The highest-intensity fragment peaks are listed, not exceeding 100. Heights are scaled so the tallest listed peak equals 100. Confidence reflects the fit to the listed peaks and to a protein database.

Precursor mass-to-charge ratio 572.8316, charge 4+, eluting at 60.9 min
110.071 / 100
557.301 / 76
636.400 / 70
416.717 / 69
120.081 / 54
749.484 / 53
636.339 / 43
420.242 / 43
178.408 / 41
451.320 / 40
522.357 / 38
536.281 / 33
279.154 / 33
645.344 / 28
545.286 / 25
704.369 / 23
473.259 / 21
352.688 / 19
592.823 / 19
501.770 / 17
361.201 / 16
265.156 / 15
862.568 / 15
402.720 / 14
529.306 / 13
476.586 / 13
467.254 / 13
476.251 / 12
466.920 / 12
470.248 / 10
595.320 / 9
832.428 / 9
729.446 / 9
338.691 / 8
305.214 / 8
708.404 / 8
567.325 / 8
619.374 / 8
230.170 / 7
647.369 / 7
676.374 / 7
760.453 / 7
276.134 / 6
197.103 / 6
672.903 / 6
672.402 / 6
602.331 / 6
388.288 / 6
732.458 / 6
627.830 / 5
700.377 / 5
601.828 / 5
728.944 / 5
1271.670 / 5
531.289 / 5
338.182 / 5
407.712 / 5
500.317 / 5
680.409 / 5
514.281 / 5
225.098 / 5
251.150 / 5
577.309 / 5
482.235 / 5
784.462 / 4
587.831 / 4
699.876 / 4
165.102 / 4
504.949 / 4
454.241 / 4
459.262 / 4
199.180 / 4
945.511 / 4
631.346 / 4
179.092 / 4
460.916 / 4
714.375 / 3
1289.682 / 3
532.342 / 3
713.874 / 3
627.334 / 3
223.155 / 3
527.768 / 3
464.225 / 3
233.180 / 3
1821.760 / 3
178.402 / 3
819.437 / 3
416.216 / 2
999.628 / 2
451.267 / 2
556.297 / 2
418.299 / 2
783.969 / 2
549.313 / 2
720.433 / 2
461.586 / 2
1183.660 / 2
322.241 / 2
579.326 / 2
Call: [TMTpro]-DHFQLGSLSHLLNAK[TMTpro]
P(correct): 0.99
PTMs: a TMTpro tag on the N-terminus and a TMTpro tag on K15; Chemical formula: C91[13C]14H168N24[15N]4O28; Calculated mass: 2287.2934 Da; Precursor mass error: +1.7 ppm; Cleavages seen: 14 of 14; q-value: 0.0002; Taxon: Homo sapiens
Ions assigned:
* 110.071 = imm(H)
* 120.081 = imm(F)
* 197.103 = internal-SH-28
* 223.155 = internal-HL-28
* 225.098 = internal-SH
* 251.150 = internal-HL
* 276.134 = internal-FQ
* 279.154 = b2(2+)
* 305.214 = whole tag
* 338.182 = internal-LSH
* 352.688 = b3(2+)
* 407.712 = b4-18(2+)
* 416.717 = b4(2+)
* 420.242 = b1
* 451.267 = internal-LSHL
* 451.320 = y1
* 473.259 = b5(2+)
* 476.251 = b10(3+)
* 476.586 = b10(3+) M+1
* 500.317 = y6(2+)
* 501.770 = b6(2+)
* 522.357 = y2
* 529.306 = a2
* 536.281 = b7-18(2+)
* 545.286 = b7(2+)
* 557.301 = b2
* 592.823 = b8-18(2+)
* 601.828 = b8(2+)
* 602.331 = b8(2+) M+1
* 619.374 = y3-17
* 636.339 = b9-18(2+)
* 636.400 = y3
* 645.344 = b9(2+)
* 672.402 = y10(2+)
* 672.903 = y10(2+) M+1
* 676.374 = a3
* 704.369 = b3
* 713.874 = b10(2+)
* 714.375 = b10(2+) M+1
* 720.433 = y11-17(2+)
* 728.944 = y11(2+)
* 729.446 = y11(2+) M+1
* 732.458 = y4-17
* 749.484 = y4
* 783.969 = y12-18(2+)
* 784.462 = y12-17(2+)
* 832.428 = b4
* 862.568 = y5
* 945.511 = b5
* 999.628 = y6
* 1271.670 = b9-18
* 1289.682 = b9

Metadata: The sample under study is from Homo sapiens. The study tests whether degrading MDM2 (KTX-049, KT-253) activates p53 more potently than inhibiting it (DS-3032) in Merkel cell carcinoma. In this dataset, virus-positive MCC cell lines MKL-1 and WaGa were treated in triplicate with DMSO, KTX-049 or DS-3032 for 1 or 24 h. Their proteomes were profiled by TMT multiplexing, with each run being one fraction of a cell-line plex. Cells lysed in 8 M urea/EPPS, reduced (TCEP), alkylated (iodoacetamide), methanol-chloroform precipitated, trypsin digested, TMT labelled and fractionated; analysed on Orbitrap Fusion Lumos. Peptides were generated by digestion with trypsin. Run on Orbitrap Fusion Lumos, fragmented with HCD.